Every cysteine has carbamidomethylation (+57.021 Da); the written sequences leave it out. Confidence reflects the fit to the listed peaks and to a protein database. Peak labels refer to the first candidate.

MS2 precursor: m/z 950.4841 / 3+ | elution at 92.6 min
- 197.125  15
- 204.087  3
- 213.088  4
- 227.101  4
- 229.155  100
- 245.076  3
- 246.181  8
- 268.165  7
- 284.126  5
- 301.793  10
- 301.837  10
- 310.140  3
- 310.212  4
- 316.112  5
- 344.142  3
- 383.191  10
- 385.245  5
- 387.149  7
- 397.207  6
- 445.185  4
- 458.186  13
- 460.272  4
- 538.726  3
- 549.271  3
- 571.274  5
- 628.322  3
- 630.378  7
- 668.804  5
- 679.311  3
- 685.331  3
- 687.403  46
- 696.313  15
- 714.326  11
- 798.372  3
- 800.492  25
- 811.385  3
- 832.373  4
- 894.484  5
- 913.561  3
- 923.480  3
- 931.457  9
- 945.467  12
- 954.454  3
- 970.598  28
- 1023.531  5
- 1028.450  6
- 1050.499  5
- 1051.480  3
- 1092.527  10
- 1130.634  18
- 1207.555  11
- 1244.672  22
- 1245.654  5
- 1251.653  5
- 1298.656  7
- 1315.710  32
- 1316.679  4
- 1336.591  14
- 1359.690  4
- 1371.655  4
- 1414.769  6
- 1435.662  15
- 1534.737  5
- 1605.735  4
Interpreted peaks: y2 = 246.181, y4 = 460.272, y6 = 630.378, y7 = 687.403, y8 = 800.492, y9 = 913.561, y10 = 970.598, y11 = 1130.634, y12 = 1244.672, y13 = 1315.710, y14 = 1414.769, b5 = 628.322, b7 = 832.373, b8 = 945.467, b9 = 1092.527, b10 = 1207.555, b11 = 1336.591, b11^2 = 668.804, b12 = 1435.662, b13 = 1534.737, y2-NH3 = 229.155, y13-NH3 = 1298.656, internal DE = 245.076, internal DEV = 344.142, internal VANC = 445.185
Ranking:
#1 KEELQGM(+15.99)IFDEVVANCGLLGGLDVVK - 99%
PTMs: oxidation on M7 | Calculated monoisotopic mass: 2848.4351 Da | Matched intensity: 64% | Bonds covered: 17 of 25 | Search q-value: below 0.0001 | Protein: CFEM domain-containing protein (SMACR_08019, A0A8S8ZT60) | Organism: Sordaria macrospora | Observed mass: 2848.430 Da

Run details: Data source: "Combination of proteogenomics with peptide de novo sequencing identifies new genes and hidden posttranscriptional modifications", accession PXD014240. Biological source: Sordaria macrospora. Recorded for this sample: strain: R19027 (wild type); genotype: wild type; genome: PRJNA391581; material: mycelium; time: 7 days; medium: BMM liquid medium; method: trypsin digestion, pH 8. Cleaved with trypsin.